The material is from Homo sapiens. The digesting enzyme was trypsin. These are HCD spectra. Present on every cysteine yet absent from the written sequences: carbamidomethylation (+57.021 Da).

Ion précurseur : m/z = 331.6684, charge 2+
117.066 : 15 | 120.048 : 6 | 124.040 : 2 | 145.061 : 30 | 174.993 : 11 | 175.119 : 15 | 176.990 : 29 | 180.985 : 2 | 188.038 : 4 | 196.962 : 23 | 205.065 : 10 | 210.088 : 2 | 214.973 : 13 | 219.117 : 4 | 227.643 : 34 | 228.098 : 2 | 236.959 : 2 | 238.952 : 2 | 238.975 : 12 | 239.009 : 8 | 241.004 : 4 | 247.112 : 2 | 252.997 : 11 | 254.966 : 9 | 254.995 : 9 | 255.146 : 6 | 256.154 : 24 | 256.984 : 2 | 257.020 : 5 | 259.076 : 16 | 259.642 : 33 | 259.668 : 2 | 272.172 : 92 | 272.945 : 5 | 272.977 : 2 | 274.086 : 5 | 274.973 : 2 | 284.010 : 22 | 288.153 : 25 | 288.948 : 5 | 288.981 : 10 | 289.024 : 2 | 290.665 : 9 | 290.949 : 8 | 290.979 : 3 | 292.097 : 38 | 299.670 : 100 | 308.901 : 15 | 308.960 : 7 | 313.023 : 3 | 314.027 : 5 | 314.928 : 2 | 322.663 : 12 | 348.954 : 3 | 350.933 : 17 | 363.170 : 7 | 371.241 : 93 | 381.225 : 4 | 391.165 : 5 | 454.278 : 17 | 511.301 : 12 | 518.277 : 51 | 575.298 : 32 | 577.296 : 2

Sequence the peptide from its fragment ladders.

Neutral mass 661.322 Da (precursor m/z 331.6684, 2+).

Reading from the C-terminal end, the y series starts at water plus a proton (19.018):
y1 175.119: +156.101 = R
y2 272.172: +97.053 = P
y3 371.241: +99.069 = V
y4 518.277: +147.036 = M(+15.99)
y5 575.298: +57.021 = G
Remaining mass between the last y ion and MH+: 87.03 = S

b series, read from the N-terminus, starting from a proton (1.007):
b2 145.061: +144.054 = a gap that could be G + S
b3 292.097: +147.036 = M(+15.99)
b4 391.165: +99.068 = V
From the final b ion to the whole peptide (MH+ minus water): 253.15 = a gap that could be P + R

The match is the peptide SGM(+15.99)VPR. Its calculated mass is 661.322 Da.

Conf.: near certain, 98%
Peak annotations: 117.066 is a2; 145.061 is b2; 175.119 is y1; 205.065 is internal-GM(+15.99); 219.117 is internal-M(+15.99)V-28; 227.643 is y4-64^2+; 228.098 is b3-64; 247.112 is internal-M(+15.99)V; 255.146 is y2-17; 256.154 is y5-64^2+; 259.642 is y4^2+; 272.172 is y2; 274.086 is b3-18; 288.153 is y5^2+; 292.097 is b3; 299.670 is prec-64^2+; 322.663 is prec-18^2+; 363.170 is a4; 371.241 is y3; 391.165 is b4; 454.278 is y4-64; 511.301 is y5-64; 518.277 is y4; 575.298 is y5